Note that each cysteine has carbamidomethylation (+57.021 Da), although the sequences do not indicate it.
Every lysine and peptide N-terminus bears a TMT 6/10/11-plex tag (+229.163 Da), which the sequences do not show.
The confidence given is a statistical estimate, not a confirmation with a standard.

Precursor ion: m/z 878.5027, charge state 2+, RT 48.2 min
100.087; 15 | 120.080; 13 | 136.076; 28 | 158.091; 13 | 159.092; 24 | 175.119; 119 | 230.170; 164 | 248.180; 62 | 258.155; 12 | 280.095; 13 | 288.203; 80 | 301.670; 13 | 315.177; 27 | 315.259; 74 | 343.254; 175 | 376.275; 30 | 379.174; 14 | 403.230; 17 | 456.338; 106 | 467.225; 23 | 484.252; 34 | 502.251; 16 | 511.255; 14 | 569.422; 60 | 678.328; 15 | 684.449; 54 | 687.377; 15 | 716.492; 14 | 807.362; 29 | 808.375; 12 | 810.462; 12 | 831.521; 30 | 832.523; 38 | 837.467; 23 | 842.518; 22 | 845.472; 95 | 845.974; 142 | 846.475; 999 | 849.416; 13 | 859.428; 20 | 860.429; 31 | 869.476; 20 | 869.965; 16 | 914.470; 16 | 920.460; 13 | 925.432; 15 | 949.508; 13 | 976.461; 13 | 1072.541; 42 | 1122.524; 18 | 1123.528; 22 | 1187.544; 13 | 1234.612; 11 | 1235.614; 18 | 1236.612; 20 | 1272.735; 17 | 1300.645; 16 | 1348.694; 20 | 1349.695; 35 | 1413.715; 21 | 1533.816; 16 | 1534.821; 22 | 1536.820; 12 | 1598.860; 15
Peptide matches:
1. LILDGTPYGLPPDR - 0.90
Modified residues: only the fixed ones
Mass error: +7.9 ppm
Share of listed intensity explained: 31%
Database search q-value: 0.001
Observed mass: 1754.991 Da
Peptide ends: one end was not made by the enzyme
What each peak is:
y1	175.119
y4	484.252
y8	914.470
y10	1072.541
y12	1300.645
b1	343.254
b2	456.338
b3	569.422
b4	684.449
b6	842.518
b10	1272.735
y1-NH3	158.091
y4-NH3	467.225
a1	315.259
imm. Y	136.076
intact tag	230.170

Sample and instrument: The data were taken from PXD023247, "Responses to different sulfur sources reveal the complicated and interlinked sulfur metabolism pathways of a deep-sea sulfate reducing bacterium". Sample organism: Oceanidesulfovibrio marinus. The sample: run type: fraction series; strain: CS1; material: cells. The proteins underwent trypsin digestion. The mass spectrometer used was Q Exactive Plus, with HCD as the fragmentation method.